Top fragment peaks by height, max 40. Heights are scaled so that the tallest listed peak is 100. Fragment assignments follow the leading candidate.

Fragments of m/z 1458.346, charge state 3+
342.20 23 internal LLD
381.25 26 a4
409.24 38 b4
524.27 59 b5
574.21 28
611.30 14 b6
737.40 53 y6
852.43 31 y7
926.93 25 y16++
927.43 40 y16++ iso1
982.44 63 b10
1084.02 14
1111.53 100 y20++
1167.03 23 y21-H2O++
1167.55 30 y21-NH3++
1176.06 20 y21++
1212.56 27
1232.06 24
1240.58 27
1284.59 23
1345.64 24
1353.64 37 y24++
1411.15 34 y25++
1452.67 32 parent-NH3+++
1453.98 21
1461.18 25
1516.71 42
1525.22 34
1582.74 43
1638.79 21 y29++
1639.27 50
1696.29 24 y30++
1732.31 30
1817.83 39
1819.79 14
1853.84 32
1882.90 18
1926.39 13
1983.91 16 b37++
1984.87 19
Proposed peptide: [Gln->pyro-Glu]-QALLDSEGNADIDQVDNLQEGPSKPVHSSTNYDDAMQFLK (prob. 90%)
Calculated mass: 4372.0078 Da; Explained intensity: 56%; From protein: Zinc finger protein 148 (ZNF148, Q9UQR1); Position in protein: 433-472; Organism: Homo sapiens; Measured neutral mass: 4372.016 Da

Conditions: Material from Homo sapiens was analysed. Experimental condition: method: label-free. The peptides come from proteins digested with trypsin. Ions fragmented via HCD.